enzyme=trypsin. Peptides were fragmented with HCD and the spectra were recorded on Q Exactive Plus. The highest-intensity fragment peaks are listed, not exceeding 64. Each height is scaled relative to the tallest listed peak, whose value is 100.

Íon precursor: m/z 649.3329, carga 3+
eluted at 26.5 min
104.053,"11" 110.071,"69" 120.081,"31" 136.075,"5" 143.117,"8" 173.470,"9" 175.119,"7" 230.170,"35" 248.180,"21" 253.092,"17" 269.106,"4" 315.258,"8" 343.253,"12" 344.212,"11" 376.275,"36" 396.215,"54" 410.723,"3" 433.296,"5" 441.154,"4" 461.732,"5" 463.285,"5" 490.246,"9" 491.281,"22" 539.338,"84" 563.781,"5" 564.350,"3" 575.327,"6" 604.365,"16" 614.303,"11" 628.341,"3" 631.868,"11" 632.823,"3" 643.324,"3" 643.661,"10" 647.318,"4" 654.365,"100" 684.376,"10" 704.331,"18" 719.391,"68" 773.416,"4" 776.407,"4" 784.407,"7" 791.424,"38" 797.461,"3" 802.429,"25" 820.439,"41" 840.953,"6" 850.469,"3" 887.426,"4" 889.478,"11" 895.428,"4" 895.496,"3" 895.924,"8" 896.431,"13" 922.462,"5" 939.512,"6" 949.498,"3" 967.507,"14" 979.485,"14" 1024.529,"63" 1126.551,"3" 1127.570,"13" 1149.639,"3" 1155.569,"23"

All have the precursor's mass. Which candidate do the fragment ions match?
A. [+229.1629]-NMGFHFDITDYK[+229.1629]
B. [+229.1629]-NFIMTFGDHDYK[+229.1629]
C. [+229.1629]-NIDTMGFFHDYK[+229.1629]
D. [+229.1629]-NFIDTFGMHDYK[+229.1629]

D. Matched b and y ion counts: 5 for A, 10 for B, 8 for C and 21 for D.

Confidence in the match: confident, 99%
Labelled peaks:
mz,ion
104.053,immonium M
110.071,immonium H
120.081,immonium F
136.075,immonium Y
230.170,tag ion
253.092,internal-HD
269.106,internal-MH
344.212,b1+
376.275,y1+
396.215,y4++
441.154,internal-GMHD
461.732,y5++
463.285,a2+
490.246,y6++
491.281,b2+
539.338,y2+
563.781,y7++
604.365,b3+
614.303,y8++
643.324,precursor-H2O+++
643.661,precursor-NH3+++
654.365,y3+
704.331,b10++
719.391,b4+
773.416,y4-H2O+
791.424,y4+
802.429,b5-H2O+
820.439,b5+
922.462,y5+
939.512,a6+
949.498,b6-H2O+
967.507,b6+
979.485,y6+
1024.529,b7+
1126.551,y7+
1127.570,a8+
1155.569,b8+